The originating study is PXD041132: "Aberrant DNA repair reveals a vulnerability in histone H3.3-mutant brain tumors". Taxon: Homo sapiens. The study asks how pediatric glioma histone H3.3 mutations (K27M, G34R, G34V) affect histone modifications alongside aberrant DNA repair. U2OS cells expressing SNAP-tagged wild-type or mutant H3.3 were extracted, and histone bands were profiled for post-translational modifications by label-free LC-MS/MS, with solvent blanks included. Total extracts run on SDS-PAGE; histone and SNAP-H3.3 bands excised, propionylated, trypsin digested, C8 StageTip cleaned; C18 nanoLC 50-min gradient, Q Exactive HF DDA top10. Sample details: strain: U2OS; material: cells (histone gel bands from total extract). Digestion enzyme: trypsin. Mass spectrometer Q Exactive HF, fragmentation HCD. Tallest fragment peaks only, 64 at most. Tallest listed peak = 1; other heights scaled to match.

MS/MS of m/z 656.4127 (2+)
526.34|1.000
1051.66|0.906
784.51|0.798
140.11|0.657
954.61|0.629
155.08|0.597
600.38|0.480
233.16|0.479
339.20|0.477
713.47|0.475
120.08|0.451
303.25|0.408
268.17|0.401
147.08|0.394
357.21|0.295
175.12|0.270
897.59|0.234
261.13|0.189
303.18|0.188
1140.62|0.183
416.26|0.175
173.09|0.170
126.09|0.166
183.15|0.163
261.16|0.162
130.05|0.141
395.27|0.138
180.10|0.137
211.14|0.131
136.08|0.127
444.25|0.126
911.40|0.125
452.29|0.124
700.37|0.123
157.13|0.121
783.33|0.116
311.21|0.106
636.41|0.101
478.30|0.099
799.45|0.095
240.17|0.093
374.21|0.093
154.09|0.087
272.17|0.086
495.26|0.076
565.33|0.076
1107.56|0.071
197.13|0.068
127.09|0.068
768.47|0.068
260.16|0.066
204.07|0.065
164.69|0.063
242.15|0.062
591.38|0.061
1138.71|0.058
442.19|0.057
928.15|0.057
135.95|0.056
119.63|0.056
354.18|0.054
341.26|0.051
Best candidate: LFPGLAIK[+56.0262]IQR
Estimated confidence: strong, 90%
Chemical formula: C63H106N16O14; Monoisotopic mass: 1310.8074 Da; Precursor mass error: +2.6 ppm; Explained intensity: 59%; Cleavages seen: 9 of 10; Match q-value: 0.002; Observed mass: 1310.811 Da
Matched peaks:
526.34|1.000 "y(9)^2"
1051.66|0.906 "y(9)"
784.51|0.798 "y(6)"
140.11|0.657 "unassigned"
954.61|0.629 "y(8)"
155.08|0.597 "internal PG"
600.38|0.480 "y(4)"
233.16|0.479 "a(2)"
339.20|0.477 "internal PGLA"
713.47|0.475 "y(5)"
120.08|0.451 "F immonium"
303.25|0.408 "unassigned"
268.17|0.401 "internal PGL"
147.08|0.394 "unassigned"
357.21|0.295 "unassigned"
175.12|0.270 "y(1)"
897.59|0.234 "y(7)"
261.13|0.189 "unassigned"
303.18|0.188 "y(2)"
1140.62|0.183 "unassigned"
416.26|0.175 "y(3)"
173.09|0.170 "unassigned"
126.09|0.166 "unassigned"
183.15|0.163 "unassigned"
261.16|0.162 "b(2)"
130.05|0.141 "unassigned"
395.27|0.138 "unassigned"
180.10|0.137 "unassigned"
211.14|0.131 "unassigned"
136.08|0.127 "unassigned"
444.25|0.126 "unassigned"
911.40|0.125 "unassigned"
452.29|0.124 "internal PGLAI"
700.37|0.123 "unassigned"
157.13|0.121 "unassigned"
783.33|0.116 "unassigned"
311.21|0.106 "unassigned"
636.41|0.101 "internal PGLAIK[+56.0262]"
478.30|0.099 "unassigned"
799.45|0.095 "unassigned"
240.17|0.093 "unassigned"
374.21|0.093 "unassigned"
154.09|0.087 "unassigned"
272.17|0.086 "unassigned"
495.26|0.076 "unassigned"
565.33|0.076 "unassigned"
1107.56|0.071 "unassigned"
197.13|0.068 "unassigned"
127.09|0.068 "internal PG-CO"
768.47|0.068 "unassigned"
260.16|0.066 "unassigned"
204.07|0.065 "unassigned"
164.69|0.063 "unassigned"
242.15|0.062 "internal IQ"
591.38|0.061 "unassigned"
1138.71|0.058 "unassigned"
442.19|0.057 "unassigned"
928.15|0.057 "unassigned"
135.95|0.056 "unassigned"
119.63|0.056 "unassigned"
354.18|0.054 "unassigned"
341.26|0.051 "unassigned"